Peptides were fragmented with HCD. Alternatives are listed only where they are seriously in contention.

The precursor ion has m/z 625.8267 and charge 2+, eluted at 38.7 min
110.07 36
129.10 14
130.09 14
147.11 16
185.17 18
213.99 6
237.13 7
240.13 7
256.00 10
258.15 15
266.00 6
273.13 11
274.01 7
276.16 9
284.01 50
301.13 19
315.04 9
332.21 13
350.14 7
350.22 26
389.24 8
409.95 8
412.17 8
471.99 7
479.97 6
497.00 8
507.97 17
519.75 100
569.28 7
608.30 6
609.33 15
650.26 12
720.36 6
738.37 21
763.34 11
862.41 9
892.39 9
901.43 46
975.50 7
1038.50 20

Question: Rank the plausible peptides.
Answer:
1. LVHYEGYLEK: firm

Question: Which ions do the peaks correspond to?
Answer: H immonium at 110.07, y1-H2O+ at 129.10, y1-NH3+ at 130.09, y1+ at 147.11, a2+ at 185.17, internal VH at 237.13, y2-H2O+ at 258.15, internal HY-CO at 273.13, y2+ at 276.16, internal HY at 301.13, b3-H2O+ at 332.21, internal YEG at 350.14, b3+ at 350.22, y3+ at 389.24, y8++ at 519.75, y9++ at 569.28, y5+ at 609.33, y6-H2O+ at 720.36, y6+ at 738.37, b7+ at 862.41, y7+ at 901.43, b8+ at 975.50, y8+ at 1038.50

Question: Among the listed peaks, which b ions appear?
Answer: b3, b7 and b8.

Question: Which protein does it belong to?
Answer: Peptidyl-prolyl cis-trans isomerase FKBP14 (FKBP14, Q9NWM8), residues 49 to 58.

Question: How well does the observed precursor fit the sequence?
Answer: We calculate m/z 625.8244, so the error is +3.6 ppm.

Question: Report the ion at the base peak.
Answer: The signal at m/z 519.75 is annotated y8++: the last 8 residues (HYEGYLEK), charge 2+.